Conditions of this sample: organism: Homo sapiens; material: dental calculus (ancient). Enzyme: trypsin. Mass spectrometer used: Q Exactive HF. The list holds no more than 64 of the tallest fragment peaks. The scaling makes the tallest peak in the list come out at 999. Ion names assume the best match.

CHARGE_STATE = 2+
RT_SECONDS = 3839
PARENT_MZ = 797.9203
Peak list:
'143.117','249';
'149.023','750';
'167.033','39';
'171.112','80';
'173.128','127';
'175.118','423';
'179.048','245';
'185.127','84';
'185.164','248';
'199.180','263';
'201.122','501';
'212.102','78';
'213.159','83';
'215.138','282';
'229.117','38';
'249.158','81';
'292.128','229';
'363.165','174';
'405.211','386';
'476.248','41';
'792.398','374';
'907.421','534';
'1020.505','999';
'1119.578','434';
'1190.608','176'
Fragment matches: y1 (175.118); y8 (792.398); y9 (907.421); y10 (1020.505); y11 (1119.578); y12 (1190.608); b3 (405.211); b4 (476.248); a2 (249.158); internal AV-CO (143.117); internal AV (171.112); internal VL-CO (185.164); internal LD-CO (201.122); internal VL (213.159); internal LD (229.117); internal YQ (292.128); internal YQA (363.165)
First choice: IYQAVLDAADAAFAR
Confidence in the match: probable, 90%
Mods: none
Molecular formula: C72H111N19O22
Monoisotopic mass: 1593.8151 Da
Explained intensity: 73%
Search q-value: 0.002